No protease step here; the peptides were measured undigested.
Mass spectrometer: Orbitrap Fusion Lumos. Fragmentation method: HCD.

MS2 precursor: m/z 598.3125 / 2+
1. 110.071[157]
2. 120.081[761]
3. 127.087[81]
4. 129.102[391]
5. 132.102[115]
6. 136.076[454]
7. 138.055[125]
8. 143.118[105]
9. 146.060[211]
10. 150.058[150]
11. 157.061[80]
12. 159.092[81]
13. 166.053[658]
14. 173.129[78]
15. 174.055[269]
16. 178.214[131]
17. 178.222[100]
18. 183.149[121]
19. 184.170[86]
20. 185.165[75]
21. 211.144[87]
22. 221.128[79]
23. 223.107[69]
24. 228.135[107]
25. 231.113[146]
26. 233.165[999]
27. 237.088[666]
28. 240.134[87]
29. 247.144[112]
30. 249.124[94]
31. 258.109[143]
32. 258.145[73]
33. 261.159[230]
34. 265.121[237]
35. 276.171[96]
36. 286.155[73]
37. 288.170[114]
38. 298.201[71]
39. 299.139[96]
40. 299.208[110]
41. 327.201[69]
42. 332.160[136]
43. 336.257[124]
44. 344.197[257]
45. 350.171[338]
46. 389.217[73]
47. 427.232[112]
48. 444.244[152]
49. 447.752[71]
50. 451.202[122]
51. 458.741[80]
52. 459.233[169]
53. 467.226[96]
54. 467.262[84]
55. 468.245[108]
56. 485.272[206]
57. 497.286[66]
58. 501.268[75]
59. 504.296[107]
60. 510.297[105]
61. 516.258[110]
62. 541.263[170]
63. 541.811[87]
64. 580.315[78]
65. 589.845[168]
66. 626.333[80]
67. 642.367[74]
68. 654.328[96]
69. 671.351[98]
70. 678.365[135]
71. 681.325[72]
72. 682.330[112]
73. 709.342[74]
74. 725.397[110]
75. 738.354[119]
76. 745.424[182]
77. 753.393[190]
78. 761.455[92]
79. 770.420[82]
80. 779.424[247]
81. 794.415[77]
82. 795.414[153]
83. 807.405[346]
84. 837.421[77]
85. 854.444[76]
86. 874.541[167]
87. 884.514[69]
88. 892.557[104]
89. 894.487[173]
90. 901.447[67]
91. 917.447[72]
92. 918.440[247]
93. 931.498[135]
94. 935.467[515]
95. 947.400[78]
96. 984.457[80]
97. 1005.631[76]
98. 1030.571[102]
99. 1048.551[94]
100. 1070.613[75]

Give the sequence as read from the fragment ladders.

A neutral mass of 1194.610 Da follows from the precursor at m/z 598.3125 with charge 2+.

From a start of water plus a proton (19.018), the y ions read from the C-terminal end:
y1 166.053: +147.035 = M(+15.99)
y2 265.121: +99.068 = V
y3 451.202: +186.081 = W
y5 678.365: +227.163 = maybe K + V; order not shown
y6 807.405: +129.040 = E
y7 935.467: +128.062 = Q
y8 1048.551: +113.084 = L/I
What remains between the final y ion and the whole peptide (MH+)? 147.07 = F

b series | from N-terminus | start H+ (1.007):
b2 261.159: +260.152 = maybe F + L/I; order not shown
b3 389.217: +128.058 = Q
b ion 745.424: +356.207 = a gap (residues unknown)
b ion 931.498: +186.074 = W
b ion 1030.571: +99.073 = V
Going from the last b ion to the whole peptide (MH+ minus water): 147.04 = M(+15.99)

These steps get as far as FLQE[227.163 Da]WVM[Oxidation], leaving the gaps open. Leu and Ile weigh the same, so both are written L.

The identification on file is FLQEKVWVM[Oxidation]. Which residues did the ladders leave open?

The gap of 227.163 is KV, calculated 227.163.
The peptide's calculated mass is 1194.611 Da.

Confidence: 99%
Fragment annotation:
120.081,imm. F
159.092,imm. W
166.053,y1
233.165,a2
261.159,b2
265.121,y2
389.217,b3
451.202,y3
459.233,y7-H2O^2+
485.272,internal QEKV
516.258,y8-NH3^2+
678.365,y5
745.424,b6
807.405,y6
917.447,y7-H2O
918.440,y7-NH3
931.498,b7
935.467,y7
1030.571,b8
1048.551,y8